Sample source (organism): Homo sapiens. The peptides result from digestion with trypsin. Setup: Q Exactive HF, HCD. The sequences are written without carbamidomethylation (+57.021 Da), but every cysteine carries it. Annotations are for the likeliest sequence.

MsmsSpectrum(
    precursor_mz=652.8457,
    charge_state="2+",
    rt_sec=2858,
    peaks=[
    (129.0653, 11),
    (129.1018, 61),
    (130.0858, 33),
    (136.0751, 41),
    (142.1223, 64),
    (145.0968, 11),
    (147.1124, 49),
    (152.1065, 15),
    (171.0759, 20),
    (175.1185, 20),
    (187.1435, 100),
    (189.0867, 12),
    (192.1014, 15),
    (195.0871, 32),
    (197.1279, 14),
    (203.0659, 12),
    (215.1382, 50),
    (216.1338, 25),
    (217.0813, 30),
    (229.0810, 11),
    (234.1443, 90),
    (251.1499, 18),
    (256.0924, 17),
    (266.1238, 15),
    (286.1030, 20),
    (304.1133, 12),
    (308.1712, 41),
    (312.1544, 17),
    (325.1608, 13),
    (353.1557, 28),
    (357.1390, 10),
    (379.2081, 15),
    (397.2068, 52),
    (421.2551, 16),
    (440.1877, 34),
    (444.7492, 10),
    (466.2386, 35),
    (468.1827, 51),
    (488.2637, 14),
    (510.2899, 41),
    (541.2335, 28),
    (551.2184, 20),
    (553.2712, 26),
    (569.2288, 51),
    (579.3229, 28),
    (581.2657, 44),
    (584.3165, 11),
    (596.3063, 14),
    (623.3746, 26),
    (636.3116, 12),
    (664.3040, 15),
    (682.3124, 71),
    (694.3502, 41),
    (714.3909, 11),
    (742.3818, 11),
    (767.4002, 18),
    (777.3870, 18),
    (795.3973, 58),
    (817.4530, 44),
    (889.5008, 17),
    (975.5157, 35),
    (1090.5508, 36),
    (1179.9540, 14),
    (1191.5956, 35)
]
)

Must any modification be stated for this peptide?
None to report.

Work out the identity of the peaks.
147.11: y(1), 234.14: y(2), 397.21: y(3), 510.29: y(4), 623.37: y(5), 817.45: y(7), 444.75: y(8)++, 975.52: y(9), 488.26: y(9)++, 1090.55: y(10), 1191.60: y(11), 596.31: y(11)++, 215.14: b(2), 682.31: b(7), 795.40: b(8), 129.10: y(1)-H2O, 130.09: y(1)-NH3, 216.13: y(2)-H2O, 197.13: b(2)-H2O, 312.15: b(3)-H2O, 664.30: b(7)-H2O, 777.39: b(8)-H2O, 187.14: a(2), 767.40: a(8), 129.07: internal AG, 189.09: internal TD-CO, 195.09: internal GH, 203.07: internal DS, 217.08: internal TD, 251.15: internal HI, 266.12: internal AGH, 286.10: internal TDS-H2O, 304.11: internal TDS, 308.17: internal GHI, 353.16: internal SAGH, 379.21: internal AGHI, 421.26: internal GHIL, 136.08: immonium Y

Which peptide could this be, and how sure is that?
  ITDSAGHILYSK	99%

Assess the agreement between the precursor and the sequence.
Expected m/z 652.8459; deviation -0.3 ppm.

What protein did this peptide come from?
Transmembrane emp24 domain-containing protein 10 (TMED10, P49755), residues 76 to 87.

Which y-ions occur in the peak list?
y1, y2, y3, y4, y5, y7, y8, y9, y10 and y11.

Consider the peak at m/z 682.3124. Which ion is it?
Peak m/z 682.3124 -> b(7): the first 7 residues (ITDSAGH), charge 1+.